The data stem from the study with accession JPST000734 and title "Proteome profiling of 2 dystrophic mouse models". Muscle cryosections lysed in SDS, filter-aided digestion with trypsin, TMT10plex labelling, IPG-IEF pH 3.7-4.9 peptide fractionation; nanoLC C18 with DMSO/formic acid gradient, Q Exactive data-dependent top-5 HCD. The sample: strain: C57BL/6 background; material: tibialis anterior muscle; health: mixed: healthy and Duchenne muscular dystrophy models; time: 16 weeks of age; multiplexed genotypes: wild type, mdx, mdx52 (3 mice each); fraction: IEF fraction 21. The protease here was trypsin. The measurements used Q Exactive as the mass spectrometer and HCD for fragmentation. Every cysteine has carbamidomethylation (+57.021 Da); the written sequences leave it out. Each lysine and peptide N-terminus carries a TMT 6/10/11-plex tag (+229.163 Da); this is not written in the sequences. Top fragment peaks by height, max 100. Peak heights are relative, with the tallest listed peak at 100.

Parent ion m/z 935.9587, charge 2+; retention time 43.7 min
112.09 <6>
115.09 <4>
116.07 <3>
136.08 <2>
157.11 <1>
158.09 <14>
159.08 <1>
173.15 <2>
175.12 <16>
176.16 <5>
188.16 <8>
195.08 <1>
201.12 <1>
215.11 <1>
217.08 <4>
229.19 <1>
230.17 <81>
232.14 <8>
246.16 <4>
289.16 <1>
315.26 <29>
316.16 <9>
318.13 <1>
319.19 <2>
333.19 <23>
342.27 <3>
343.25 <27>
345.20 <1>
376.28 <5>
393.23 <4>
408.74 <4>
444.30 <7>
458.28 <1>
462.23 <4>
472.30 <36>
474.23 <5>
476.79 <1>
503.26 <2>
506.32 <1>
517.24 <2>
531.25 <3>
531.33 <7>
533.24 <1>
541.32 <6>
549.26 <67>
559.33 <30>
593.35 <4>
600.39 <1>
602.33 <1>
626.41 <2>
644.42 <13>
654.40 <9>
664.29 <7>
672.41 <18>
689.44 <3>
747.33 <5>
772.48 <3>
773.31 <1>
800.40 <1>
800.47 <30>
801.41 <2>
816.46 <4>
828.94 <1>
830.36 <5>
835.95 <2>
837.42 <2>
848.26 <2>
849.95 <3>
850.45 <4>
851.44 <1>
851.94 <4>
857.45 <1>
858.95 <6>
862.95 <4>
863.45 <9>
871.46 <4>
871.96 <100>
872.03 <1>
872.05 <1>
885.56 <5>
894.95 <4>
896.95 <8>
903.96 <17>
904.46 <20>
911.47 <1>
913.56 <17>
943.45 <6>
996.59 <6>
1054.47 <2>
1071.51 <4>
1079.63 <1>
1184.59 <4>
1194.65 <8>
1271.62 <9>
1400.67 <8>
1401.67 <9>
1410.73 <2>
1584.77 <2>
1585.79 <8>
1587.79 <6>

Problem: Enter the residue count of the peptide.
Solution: The peptide is 14 residues long.

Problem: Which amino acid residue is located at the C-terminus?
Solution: Arginine (R)

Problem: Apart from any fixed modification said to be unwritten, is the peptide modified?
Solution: Yes. On the peptide: oxidation on M7 and oxidation on M8.

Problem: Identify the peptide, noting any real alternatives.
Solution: IESIQLM(ox)M(ox)DSETGR
How sure: 0.99

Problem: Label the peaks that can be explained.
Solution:
tag ion: 230.17
y5: 549.26
b2: 472.30
b3: 559.33
b5: 800.47
a1: 315.26
b1: 343.25
y3: 333.19
precursor-CH4SO^2+ 13C: 904.46
b4: 672.41
b6: 913.56
precursor-CH4SO^2+: 903.96
y1: 175.12
y1-NH3: 158.09
a4: 644.42
b4-H2O: 654.40
y3-NH3: 316.16
y2: 232.14
y6: 664.29
a2: 444.30
a3: 531.33
b3-H2O: 541.32
imm. R-NH3: 112.09
b7-CH4SO: 996.59
a6: 885.56
y7-CH4SO: 747.33
y4: 462.23
internal ES: 217.08
a5: 772.48
y5-H2O: 531.25
y2-NH3: 215.11
internal SI: 201.12
internal SET: 318.13
y1-H2O: 157.11
internal TG: 159.08

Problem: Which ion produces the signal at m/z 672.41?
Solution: It is b4 at m/z 672.41: the first 4 residues (IESI), charge 1+.

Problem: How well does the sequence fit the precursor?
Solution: The computed m/z is 935.9580; the error is therefore +0.7 ppm.